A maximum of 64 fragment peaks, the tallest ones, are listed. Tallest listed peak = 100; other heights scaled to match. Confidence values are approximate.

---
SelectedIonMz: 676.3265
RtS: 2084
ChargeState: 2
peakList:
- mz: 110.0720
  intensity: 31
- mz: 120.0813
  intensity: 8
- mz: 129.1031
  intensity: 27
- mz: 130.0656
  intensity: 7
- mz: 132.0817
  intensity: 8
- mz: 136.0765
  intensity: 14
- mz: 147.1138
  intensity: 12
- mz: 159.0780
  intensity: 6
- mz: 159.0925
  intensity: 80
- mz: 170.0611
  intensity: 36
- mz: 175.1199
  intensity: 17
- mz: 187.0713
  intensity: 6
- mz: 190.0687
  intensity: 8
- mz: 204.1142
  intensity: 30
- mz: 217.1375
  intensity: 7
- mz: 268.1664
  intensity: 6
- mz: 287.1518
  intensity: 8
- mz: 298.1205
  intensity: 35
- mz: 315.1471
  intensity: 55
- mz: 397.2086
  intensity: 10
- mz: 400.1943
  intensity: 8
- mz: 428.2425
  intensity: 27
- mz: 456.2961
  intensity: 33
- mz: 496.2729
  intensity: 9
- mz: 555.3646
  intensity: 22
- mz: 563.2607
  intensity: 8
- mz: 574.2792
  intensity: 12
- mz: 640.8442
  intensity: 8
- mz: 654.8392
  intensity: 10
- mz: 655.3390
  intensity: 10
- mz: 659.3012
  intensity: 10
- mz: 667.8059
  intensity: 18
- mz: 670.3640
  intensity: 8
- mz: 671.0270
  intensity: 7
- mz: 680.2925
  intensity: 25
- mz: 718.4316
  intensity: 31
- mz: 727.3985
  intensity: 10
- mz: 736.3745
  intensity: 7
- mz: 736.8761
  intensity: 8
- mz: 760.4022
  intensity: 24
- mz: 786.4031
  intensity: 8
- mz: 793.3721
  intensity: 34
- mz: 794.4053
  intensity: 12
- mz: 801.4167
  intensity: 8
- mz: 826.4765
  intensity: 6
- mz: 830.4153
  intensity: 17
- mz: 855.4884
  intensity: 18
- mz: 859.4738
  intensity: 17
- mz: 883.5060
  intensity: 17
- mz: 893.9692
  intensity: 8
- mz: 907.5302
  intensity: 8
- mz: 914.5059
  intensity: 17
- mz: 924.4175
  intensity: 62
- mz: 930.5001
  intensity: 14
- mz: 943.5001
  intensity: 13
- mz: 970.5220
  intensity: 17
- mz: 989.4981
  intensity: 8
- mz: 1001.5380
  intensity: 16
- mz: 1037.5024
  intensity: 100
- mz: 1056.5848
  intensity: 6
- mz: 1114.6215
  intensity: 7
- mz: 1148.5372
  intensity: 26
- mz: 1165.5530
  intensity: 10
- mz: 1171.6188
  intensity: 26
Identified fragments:
147.1138	y1+
397.2086	y3+
680.2925	y6+
793.3721	y7+
924.4175	y8+
1037.5024	y9+
1165.5530	y10+
315.1471	b2+
129.1031	y1-H2O+
1148.5372	y10-NH3+
574.2792	y10-H2O++
298.1205	b2-NH3+
287.1518	a2+
667.8059	p-NH3++
159.0780	int. GE-CO
187.0713	int. GE
136.0765	immonium Y
159.0925	immonium W
Possible sequences: {"WQIMIN(-nh3)GESYK": 0.70}
Measured neutral mass: 1350.638 Da

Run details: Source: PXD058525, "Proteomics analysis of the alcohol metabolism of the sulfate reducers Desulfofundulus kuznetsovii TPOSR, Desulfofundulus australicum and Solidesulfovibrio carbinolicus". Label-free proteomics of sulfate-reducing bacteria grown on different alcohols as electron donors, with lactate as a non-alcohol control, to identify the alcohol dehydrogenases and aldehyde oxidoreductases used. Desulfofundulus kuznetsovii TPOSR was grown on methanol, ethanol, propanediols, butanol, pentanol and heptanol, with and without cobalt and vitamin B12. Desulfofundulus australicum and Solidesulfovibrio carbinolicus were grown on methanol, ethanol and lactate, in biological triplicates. Experimental condition: material: cells; genotype: wild type; treatment: electron donor: methanol; dose: 20 mM; medium: sulfate basal medium with cobalt and vitamin B12; time: mid-exponential phase. Proteins were digested with trypsin. The fragmentation method was HCD, and the measurements were made on Orbitrap Exploris 480.